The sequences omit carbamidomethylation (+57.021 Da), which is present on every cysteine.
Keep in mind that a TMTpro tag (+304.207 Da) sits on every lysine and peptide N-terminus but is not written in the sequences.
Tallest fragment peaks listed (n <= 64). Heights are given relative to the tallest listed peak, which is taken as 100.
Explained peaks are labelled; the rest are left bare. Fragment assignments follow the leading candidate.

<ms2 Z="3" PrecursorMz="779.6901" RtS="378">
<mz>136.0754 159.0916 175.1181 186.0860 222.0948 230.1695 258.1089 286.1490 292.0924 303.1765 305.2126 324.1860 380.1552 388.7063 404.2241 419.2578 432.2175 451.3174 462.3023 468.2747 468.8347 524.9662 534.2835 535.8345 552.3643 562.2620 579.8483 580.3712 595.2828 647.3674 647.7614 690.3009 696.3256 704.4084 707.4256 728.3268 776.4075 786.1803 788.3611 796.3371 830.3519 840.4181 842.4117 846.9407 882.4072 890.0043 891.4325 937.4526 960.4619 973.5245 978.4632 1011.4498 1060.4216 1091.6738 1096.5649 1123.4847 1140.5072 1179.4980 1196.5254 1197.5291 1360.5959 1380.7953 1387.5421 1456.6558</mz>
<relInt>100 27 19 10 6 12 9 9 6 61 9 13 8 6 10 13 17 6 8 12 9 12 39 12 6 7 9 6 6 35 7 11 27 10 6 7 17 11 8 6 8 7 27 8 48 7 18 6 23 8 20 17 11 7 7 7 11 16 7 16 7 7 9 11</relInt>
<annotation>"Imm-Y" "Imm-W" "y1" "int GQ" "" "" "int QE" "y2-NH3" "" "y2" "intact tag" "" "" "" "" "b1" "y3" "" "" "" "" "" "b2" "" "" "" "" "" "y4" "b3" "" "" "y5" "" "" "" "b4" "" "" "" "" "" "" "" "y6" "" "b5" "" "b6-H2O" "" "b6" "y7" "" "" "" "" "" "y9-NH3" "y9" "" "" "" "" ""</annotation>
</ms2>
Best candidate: NDLEDSYGQEWTYEQR (almost certain)
PTMs: only the fixed ones
Elemental formula: C95[13C]7H146N24[15N]2O37
Mass error: -1.4 ppm
Share of listed intensity explained: 59%
Bonds covered: 14 of 15
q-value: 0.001
Peptide ends: one end was not made by the enzyme

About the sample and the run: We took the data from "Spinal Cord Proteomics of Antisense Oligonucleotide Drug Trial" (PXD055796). The sample originates from Homo sapiens. The sample: run type: fraction series; material: spinal cord tissue; extract: high-pH reversed-phase peptide fraction; fraction: 24. Protease: trypsin. MS2 spectra: HCD, acquired on Orbitrap Astral.